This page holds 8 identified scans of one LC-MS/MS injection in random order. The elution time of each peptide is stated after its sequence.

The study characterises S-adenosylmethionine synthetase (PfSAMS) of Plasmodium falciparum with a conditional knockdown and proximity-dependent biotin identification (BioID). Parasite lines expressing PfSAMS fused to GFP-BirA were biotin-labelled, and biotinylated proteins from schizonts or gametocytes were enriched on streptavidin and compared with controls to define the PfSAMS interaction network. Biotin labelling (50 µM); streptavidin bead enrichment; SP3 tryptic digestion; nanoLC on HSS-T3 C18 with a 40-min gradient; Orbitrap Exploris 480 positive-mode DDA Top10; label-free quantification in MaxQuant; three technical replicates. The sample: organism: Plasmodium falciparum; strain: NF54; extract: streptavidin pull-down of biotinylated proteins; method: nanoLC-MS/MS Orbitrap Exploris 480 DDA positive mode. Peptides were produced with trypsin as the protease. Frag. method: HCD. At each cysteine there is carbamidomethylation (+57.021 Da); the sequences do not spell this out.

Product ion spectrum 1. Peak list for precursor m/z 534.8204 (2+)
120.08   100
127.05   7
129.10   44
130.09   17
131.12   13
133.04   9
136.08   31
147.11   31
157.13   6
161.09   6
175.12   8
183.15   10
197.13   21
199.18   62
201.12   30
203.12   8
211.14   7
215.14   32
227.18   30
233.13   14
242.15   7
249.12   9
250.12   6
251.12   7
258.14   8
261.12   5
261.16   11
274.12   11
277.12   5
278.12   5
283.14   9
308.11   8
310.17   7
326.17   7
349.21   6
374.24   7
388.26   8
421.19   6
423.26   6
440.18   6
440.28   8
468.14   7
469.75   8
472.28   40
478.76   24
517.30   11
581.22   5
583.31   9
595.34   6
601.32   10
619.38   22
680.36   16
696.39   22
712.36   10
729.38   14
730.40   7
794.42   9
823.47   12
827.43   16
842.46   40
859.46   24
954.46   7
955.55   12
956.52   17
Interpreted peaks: y_1 = 147.11 | y_4 = 472.28 | y_5 = 601.32 | y_6 = 729.38 | y_7 = 842.46 | y_8 = 955.55 | b_2 = 227.18 | y_1-H2O = 129.10 | y_1-NH3 = 130.09 | y_5-H2O = 583.31 | y_6-NH3 = 712.36 | a_2 = 199.18 | internal PLD = 326.17
Interpretation: ILLQEPLDK
Conf.: 0.99
tR = 27.8 min

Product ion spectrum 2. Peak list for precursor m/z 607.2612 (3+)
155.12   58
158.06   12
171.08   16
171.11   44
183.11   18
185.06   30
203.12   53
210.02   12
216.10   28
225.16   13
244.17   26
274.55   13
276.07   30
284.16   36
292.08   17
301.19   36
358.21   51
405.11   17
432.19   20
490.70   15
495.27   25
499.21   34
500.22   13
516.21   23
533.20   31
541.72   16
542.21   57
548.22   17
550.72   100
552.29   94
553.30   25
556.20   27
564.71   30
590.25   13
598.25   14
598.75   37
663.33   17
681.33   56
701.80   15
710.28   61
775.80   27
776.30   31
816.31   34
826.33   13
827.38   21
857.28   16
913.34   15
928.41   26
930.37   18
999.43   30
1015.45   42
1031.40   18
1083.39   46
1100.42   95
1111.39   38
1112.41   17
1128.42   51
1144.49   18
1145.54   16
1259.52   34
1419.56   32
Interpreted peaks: y_4 = 553.30 | y_6 = 827.38 | y_7 = 928.41 | y_8 = 1015.45 | y_9 = 1144.49 | y_10 = 1259.52 | y_11 = 1419.56 | y_11++ = 710.28 | y_12++ = 775.80 | b_2 = 171.11 | y_13-H2O++ = 816.31 | y_12++ M+1 = 776.30
Interpretation: GIVMCDESTNCDYKK
Conf.: 0.99
tR = 19.0 min

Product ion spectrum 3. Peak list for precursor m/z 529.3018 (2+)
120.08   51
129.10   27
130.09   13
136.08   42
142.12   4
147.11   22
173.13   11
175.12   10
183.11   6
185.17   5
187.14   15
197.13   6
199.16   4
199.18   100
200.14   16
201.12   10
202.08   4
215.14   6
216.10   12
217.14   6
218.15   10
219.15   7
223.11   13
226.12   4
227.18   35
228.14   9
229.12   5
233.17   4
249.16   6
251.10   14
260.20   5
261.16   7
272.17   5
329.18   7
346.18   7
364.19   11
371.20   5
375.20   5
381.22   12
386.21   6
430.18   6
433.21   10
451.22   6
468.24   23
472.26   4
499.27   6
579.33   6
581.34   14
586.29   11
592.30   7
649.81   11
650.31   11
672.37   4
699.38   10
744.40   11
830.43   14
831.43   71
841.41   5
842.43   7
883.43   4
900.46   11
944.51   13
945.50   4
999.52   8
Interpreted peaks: y_1 = 147.11 | y_2 = 218.15 | y_3 = 381.22 | y_4 = 468.24 | y_5 = 581.34 | y_6 = 744.40 | y_7 = 831.43 | y_8 = 944.51 | b_2 = 227.18 | y_1-H2O = 129.10 | y_1-NH3 = 130.09 | y_2-H2O = 200.14 | y_2-NH3 = 201.12 | y_3-NH3 = 364.19 | y_4-NH3 = 451.22 | a_2 = 199.18 | internal SY-CO = 223.11 | internal SY = 251.10 | imm Y = 136.08
Interpretation: LLSYISYAK
Conf.: 0.99
Likely also present: ITNLFVNNSLTHSK (3+, m/z 529.96): b_2 = 215.14 | b_3 = 329.18 | y_6 = 672.37 | y_8 = 900.46 | y_9 = 999.52
tR = 28.1 min

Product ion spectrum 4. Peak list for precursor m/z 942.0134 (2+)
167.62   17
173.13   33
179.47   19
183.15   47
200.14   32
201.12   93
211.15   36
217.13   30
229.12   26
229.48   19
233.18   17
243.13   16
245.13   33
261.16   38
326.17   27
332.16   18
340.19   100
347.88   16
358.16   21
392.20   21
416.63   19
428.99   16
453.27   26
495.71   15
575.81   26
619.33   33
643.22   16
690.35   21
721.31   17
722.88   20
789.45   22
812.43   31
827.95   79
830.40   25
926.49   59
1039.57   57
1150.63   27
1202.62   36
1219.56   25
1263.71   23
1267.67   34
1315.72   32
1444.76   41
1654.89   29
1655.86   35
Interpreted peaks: y_2 = 261.16 | y_3 = 392.20 | y_5 = 619.33 | y_8 = 926.49 | y_9 = 1039.57 | y_10 = 1202.62 | y_11 = 1315.72 | y_12 = 1444.76 | y_12++ = 722.88 | y_14 = 1654.89 | y_14++ = 827.95 | b_2 = 229.12 | b_3 = 326.17 | a_2 = 201.12 | internal IP-CO = 183.15 | internal IP = 211.15 | internal IE = 243.13 | internal PIE = 340.19 | internal IPIE = 453.27
Interpretation: DIPIEIYLHAVNIMNK
Conf.: 0.99
tR = 43.4 min

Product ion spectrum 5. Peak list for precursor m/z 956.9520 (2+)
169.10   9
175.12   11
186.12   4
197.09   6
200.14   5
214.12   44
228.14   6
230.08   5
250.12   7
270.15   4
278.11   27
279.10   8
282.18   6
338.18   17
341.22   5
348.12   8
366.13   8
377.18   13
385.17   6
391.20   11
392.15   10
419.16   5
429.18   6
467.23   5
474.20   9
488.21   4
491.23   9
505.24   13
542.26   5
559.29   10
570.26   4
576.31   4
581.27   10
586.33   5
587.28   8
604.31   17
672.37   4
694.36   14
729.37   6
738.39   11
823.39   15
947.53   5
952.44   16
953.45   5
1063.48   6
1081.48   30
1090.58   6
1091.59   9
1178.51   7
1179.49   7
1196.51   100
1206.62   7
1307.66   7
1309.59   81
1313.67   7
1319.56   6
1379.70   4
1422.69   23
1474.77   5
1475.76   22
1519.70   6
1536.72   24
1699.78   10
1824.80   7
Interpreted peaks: y_1 = 175.12 | y_2 = 338.18 | y_3 = 467.23 | y_4 = 581.27 | y_5 = 694.36 | y_6 = 823.39 | y_7 = 952.44 | y_8 = 1081.48 | y_9 = 1196.51 | y_10 = 1309.59 | y_11 = 1422.69 | y_12 = 1536.72 | y_13 = 1699.78 | b_2 = 214.12 | b_3 = 377.18 | b_4 = 491.23 | b_5 = 604.31 | y_8-H2O = 1063.48 | y_9-H2O = 1178.51 | y_9-NH3 = 1179.49 | y_12-NH3 = 1519.70 | b_2-NH3 = 197.09 | b_4-NH3 = 474.20 | b_5-NH3 = 587.28 | a_2 = 186.12 | a_5 = 576.31 | internal NL-CO = 200.14 | internal NL = 228.14 | internal NY-CO = 250.12 | internal NY = 278.11 | internal NLI = 341.22 | internal YNL = 391.20 | internal NYNL = 505.24
Interpretation: VNYNLIDEEELNEYR
Conf.: 0.99
tR = 31.0 min

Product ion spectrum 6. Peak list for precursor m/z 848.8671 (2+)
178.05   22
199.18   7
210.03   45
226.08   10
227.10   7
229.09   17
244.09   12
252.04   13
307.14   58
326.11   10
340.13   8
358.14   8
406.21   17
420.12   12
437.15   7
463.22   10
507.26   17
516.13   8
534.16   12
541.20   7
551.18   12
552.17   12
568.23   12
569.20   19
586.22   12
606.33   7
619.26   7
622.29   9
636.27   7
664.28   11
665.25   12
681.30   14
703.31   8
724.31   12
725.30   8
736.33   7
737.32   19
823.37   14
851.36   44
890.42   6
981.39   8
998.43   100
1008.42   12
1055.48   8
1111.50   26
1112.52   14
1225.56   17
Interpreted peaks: y_2 = 307.14 | y_3 = 406.21 | y_4 = 507.26 | y_5 = 622.29 | y_6 = 737.32 | y_7 = 851.36 | y_8 = 998.43 | y_9 = 1111.50 | y_10 = 1225.56 | b_2 = 244.09 | b_3 = 358.14 | b_5 = 586.22 | y_8-NH3 = 981.39 | b_2-H2O = 226.08 | b_3-H2O = 340.13 | b_5-NH3 = 569.20 | b_6-H2O = 681.30 | internal NN = 229.09
Interpretation: ENNNNIFNDDTVCK
Conf.: 0.99
tR = 23.4 min

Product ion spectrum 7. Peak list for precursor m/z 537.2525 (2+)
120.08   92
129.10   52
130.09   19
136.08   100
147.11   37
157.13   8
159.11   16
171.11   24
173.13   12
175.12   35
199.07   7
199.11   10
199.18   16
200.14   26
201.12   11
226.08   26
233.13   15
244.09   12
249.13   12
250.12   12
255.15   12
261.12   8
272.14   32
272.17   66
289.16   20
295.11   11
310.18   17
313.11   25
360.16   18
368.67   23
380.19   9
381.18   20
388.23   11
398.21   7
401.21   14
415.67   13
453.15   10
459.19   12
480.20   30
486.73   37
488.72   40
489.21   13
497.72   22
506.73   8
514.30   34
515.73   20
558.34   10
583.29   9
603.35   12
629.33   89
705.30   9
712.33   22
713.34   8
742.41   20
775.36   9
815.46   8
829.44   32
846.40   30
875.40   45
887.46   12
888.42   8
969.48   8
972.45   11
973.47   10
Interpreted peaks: y_1 = 147.11 | y_2 = 310.18 | y_4 = 583.29 | y_5 = 712.33 | y_6 = 875.40 | y_7 = 972.45 | y_7++ = 486.73 | b_2 = 199.11 | y_1-H2O = 129.10 | y_1-NH3 = 130.09 | a_2 = 171.11 | internal YEC = 453.15 | imm Y = 136.08
Interpretation: TPYECIYK
Conf.: 0.99
tR = 21.5 min

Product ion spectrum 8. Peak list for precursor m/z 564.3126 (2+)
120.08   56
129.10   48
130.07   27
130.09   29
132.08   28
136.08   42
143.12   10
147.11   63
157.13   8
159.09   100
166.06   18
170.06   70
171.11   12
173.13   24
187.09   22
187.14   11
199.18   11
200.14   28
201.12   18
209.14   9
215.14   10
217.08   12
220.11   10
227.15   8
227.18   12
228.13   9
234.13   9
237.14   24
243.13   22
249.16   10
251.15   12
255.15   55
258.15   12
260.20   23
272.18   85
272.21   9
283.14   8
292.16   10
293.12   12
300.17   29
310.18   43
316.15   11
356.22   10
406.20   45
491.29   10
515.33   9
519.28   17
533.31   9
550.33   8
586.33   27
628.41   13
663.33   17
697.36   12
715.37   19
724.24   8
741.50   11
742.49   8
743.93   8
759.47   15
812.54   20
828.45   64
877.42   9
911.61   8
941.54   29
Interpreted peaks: y_1 = 147.11 | y_2 = 310.18 | y_4 = 586.33 | y_5 = 715.37 | y_6 = 828.45 | y_7 = 941.54 | b_2 = 300.17 | y_1-H2O = 129.10 | y_1-NH3 = 130.09 | y_2-H2O = 292.16 | y_5-H2O = 697.36 | a_2 = 272.18 | internal IEY = 406.20 | internal LIEY = 519.28 | imm Y = 136.08 | imm W = 159.09
Interpretation: WLIEYIYK
Conf.: 0.99
Likely also present: TDVAILLNLR (2+, m/z 564.34): b_2 = 217.08 | b_3 = 316.15 | y_4 = 515.33 | y_5 = 628.41 | y_6 = 741.50 | y_7 = 812.54 | y_8 = 911.61
tR = 37.3 min